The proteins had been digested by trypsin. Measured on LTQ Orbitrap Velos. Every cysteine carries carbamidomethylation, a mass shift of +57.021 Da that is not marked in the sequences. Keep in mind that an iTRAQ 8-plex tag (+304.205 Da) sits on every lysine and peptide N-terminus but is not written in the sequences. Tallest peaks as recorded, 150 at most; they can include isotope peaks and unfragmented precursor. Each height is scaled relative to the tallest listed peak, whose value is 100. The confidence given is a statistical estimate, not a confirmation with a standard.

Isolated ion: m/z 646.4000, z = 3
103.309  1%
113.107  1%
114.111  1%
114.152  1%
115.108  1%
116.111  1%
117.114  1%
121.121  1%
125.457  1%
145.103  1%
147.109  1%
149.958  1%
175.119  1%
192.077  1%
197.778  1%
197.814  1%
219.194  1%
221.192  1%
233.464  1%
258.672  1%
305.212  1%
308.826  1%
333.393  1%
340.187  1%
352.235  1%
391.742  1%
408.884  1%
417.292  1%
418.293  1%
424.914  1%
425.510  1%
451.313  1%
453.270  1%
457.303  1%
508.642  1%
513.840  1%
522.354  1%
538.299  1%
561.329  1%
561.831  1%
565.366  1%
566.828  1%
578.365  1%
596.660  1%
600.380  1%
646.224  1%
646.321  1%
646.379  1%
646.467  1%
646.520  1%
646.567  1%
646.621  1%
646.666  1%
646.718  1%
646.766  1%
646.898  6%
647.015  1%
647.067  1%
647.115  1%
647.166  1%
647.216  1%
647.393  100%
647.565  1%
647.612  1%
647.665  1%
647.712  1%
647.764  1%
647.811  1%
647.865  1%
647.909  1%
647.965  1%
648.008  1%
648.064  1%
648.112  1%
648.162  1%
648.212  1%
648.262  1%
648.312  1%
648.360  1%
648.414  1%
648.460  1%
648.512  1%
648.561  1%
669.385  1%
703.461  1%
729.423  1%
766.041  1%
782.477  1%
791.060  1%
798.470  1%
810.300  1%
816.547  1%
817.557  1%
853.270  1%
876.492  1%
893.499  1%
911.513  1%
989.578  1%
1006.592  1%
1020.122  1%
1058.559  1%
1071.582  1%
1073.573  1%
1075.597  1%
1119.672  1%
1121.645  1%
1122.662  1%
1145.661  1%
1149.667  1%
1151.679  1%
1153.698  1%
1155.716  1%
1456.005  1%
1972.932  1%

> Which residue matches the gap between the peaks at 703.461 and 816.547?
Gap 113.086: leucine or isoleucine (L/I), residue mass 113.084.

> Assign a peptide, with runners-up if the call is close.
#1 ITLAIPIELM(ox)AK (99%)

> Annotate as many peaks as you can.
451.313: y1
522.354: y2
669.385: y3
782.477: y4
391.742: y4++
911.513: y5
1121.645: y7
561.329: y7++
418.293: b1
703.461: b4
816.547: b5
1155.716: b8
893.499: y5-H2O
1006.592: y6-H2O
340.187: internal-PIE
453.270: internal-IPIE
305.212: intact tag
113.107: reporter ion
114.111: reporter ion
115.108: reporter ion
116.111: reporter ion
117.114: reporter ion
121.121: reporter ion
561.831: y7++ M+1
817.557: b5 M+1

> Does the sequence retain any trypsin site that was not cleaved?
No missed sites.

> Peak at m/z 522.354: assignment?
The identity of the m/z 522.354 peak is y2: the last 2 residues (AK), charge 1+.

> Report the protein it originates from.
Uncharacterized protein (PTTT1_LOCUS44620, A0A8J9X8T6), residues 313 to 324.

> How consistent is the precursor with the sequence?
Referenced to the computed m/z of 646.4037, the error is -5.7 ppm.